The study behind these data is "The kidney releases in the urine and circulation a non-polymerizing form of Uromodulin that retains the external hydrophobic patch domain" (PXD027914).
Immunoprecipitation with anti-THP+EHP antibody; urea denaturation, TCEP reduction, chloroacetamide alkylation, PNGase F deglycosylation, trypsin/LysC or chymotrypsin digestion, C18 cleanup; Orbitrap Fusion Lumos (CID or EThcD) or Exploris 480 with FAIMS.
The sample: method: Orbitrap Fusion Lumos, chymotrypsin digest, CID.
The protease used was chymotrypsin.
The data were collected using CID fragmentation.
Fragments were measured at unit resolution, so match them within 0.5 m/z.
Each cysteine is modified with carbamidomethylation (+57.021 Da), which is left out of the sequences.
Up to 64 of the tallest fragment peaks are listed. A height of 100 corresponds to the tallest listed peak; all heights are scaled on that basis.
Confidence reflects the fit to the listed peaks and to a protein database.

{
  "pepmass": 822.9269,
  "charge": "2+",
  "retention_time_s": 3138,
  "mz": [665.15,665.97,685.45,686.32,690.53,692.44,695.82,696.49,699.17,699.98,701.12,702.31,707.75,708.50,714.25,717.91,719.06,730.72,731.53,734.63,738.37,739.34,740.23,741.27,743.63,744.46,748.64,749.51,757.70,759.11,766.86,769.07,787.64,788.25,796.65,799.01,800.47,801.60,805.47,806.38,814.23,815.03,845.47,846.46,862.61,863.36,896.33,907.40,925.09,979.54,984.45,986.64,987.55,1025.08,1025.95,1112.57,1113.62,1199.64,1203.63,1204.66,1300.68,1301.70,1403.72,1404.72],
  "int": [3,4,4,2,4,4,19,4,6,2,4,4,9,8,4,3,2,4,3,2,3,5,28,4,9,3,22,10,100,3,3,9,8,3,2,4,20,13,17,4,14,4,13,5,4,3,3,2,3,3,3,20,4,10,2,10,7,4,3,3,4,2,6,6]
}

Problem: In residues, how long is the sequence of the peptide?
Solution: 15 residues long.

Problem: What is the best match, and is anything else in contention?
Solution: IQSLKDDPSQSTNVL
How sure: 0.99

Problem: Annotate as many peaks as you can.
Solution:
mz,ion
845.47,y8
1203.63,y11
1403.72,y13
685.45,b6
800.47,b7
984.45,b9
1112.57,b10
1199.64,b11
1300.68,b12
757.70,b14++ or y14-H2O++
814.23,parent-H2O++
686.32,b6 13C
801.60,b7 13C
846.46,y8 13C
1113.62,b10 13C
1204.66,y11 13C
1301.70,b12 13C
1404.72,y13 13C

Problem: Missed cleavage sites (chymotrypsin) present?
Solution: 1, namely after L4.

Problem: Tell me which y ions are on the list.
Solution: y8, y11 and y13.